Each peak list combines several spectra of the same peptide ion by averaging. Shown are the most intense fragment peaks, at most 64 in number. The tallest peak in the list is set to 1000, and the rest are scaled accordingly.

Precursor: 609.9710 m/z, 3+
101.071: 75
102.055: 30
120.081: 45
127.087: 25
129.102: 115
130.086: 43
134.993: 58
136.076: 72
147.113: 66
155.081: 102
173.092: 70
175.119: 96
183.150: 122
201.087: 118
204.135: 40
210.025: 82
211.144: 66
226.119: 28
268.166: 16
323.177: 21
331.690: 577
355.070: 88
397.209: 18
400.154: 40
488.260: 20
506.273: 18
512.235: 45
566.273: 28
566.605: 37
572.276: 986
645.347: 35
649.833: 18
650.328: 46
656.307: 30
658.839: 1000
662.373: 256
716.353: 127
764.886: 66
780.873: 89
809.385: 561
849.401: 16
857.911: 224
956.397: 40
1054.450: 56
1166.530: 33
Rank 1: LPGEDPSQLNDPAYRR
Confidence in the match: 90%
Other candidates: none in contention
Mods: none
Calculated monoisotopic mass: 1826.8911 Da
Assignments:
m/z 658.839: y11(2+)
m/z 572.276: y15(3+)
m/z 331.690: y5(2+)
m/z 809.385: y14(2+)
m/z 662.373: y5
m/z 857.911: y15(2+)
m/z 716.353: y12(2+)
m/z 183.150: a2
m/z 155.081: internal-PG
m/z 175.119: y1
m/z 780.873: y13(2+)
m/z 101.071: imm. Q
m/z 136.076: imm. Y
m/z 211.144: b2
m/z 650.328: y11-NH3(2+)
m/z 512.235: b5
m/z 645.347: y5-NH3
m/z 1166.530: b11
m/z 102.055: imm. E
m/z 127.087: internal-PG-CO
m/z 323.177: y5-NH3(2+)
m/z 488.260: internal-PAYR
m/z 649.833: y11-H2O(2+)
m/z 397.209: b4
m/z 849.401: y15-NH3(2+)
m/z 268.166: b3

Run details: This one is from Escherichia coli. The data were collected using HCD fragmentation.